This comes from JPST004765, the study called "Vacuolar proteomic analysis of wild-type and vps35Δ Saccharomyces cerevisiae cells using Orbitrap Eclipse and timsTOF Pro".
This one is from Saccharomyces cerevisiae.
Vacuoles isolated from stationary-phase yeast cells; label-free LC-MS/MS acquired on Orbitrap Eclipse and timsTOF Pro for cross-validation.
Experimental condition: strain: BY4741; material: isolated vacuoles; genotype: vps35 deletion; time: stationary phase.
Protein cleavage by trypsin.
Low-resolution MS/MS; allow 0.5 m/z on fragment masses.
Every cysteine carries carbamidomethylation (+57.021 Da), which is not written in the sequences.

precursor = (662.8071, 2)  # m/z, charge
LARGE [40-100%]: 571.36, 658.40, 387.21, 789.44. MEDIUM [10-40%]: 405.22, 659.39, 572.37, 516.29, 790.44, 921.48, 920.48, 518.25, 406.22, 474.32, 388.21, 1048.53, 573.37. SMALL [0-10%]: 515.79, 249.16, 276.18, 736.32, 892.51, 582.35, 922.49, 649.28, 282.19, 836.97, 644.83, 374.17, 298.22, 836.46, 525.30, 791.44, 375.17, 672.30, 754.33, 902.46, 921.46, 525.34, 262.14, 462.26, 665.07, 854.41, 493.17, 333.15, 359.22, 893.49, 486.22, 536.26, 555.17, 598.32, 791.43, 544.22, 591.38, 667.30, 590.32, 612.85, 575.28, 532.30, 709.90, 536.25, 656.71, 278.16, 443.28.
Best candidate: EFQMMSPPMVK
Chance of being right: 99%
Mods: none
Formula: C58H93N13O16S3
Mass error: -2.2 ppm
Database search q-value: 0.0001
Order not fixed by the main ion series: P8-K11
Ions assigned: a2 = 249.16, y3-H2O = 359.22, b3-H2O = 387.21, b3 = 405.22, y4 = 474.32, y9-H2O++ = 515.79, b4-H2O = 518.25, b4 = 536.26, y5 = 571.36, y5 isotope = 572.37, y10++ = 598.32, b5-H2O = 649.28, y6 = 658.40, y6 isotope = 659.39, b5 = 667.30, b6-H2O = 736.32, b6 = 754.33, y7 = 789.44, y7 isotope = 790.44, y8-H2O = 902.46, y8 = 920.48, y8 isotope = 921.46, y9 = 1048.53